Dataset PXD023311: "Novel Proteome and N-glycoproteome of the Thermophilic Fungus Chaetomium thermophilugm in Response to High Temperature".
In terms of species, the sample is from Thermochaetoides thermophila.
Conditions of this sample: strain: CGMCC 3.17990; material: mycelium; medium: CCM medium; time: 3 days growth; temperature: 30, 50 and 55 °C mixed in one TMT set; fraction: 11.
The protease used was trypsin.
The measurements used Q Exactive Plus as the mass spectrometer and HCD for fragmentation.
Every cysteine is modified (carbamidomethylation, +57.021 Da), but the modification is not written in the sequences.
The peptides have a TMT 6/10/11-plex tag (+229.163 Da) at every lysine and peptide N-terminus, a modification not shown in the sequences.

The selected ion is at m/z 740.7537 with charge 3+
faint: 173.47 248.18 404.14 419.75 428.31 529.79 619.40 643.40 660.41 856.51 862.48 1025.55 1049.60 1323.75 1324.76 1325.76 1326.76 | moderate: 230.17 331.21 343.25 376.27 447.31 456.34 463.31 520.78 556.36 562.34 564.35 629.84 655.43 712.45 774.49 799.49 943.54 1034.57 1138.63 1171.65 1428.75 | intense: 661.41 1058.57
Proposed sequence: VVQVGSGSDISSTIPTSK 99%
Modified residues: only the fixed ones
Chemical formula: C90[13C]8H168N22[15N]2O33
Calculated monoisotopic mass: 2219.2415 Da
Error: -1.0 ppm
Share of listed intensity explained: 68%
Backbone bonds with an ion: 14 of 17
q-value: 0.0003
Protein match: Nucleoporin NUP170 (NUP170, G0S7B6)
Location: 692-709
Measured neutral mass: 2219.239 Da
Residues the ladder does not order: V1-V2, S11-T13
Explained peaks:
- 376.27: y1
- 463.31: y2
- 564.35: y3
- 661.41: y4
- 331.21: y4++
- 774.49: y5
- 1049.60: y8
- 428.31: b2
- 556.36: b3
- 655.43: b4
- 712.45: b5
- 799.49: b6
- 856.51: b7
- 943.54: b8
- 1058.57: b9
- 1171.65: b10
- 643.40: y4-H2O
- 1428.75: b13-H2O
- 230.17: cleaved tag